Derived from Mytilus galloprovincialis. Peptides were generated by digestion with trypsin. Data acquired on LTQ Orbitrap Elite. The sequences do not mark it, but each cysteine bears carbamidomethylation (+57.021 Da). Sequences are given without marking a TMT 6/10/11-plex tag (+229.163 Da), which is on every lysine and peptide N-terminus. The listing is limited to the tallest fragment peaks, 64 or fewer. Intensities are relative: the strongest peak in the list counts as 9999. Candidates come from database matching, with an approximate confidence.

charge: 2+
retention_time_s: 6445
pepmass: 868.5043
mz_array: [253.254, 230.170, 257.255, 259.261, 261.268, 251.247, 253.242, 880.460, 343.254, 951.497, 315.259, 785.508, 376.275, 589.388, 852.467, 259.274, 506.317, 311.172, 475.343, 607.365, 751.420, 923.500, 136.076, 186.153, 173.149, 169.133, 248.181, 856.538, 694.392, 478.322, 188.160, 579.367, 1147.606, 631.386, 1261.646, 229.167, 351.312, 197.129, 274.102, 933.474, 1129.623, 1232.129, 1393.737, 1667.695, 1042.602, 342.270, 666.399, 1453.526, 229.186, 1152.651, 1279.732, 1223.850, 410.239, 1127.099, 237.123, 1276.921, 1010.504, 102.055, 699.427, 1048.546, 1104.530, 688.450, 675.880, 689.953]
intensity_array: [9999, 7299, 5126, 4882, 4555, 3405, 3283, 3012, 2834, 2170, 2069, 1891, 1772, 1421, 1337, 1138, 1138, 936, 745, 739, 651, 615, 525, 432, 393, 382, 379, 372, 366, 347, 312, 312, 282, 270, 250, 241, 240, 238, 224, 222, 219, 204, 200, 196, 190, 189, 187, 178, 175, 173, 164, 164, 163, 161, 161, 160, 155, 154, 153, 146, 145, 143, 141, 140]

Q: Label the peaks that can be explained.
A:
imm(E) 102.055
imm(Y) 136.076
tag ion 230.170
internal SGE 274.102
internal PVN 311.172
a1 315.259
b1 343.254
y1 376.275
internal PVNV 410.239
y2 475.343
a2 478.322
b2 506.317
a3 579.367
y3 589.388
b3 607.365
a4 666.399
y4 688.450
b4 694.392
b5 751.420
y5 785.508
a6 852.467
y6 856.538
b6 880.460
a7 923.500
b7-H2O 933.474
b7 951.497
y8 1042.602
b8 1048.546
y9 1129.623
b9 1147.606
b10 1261.646
y11 1393.737

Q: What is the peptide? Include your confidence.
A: LYTSGEAPVNVK (99%)

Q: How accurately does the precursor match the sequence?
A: The computed m/z is 868.5034; the error is therefore +1.1 ppm.

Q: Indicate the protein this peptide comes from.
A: glutamate--tRNA ligase (MGAL_10B036714, A0A8B6CIW3), residues 122 to 133; number of other genes with the same peptide: 1.

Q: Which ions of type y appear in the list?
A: y1, y2, y3, y4, y5, y6, y8, y9 and y11.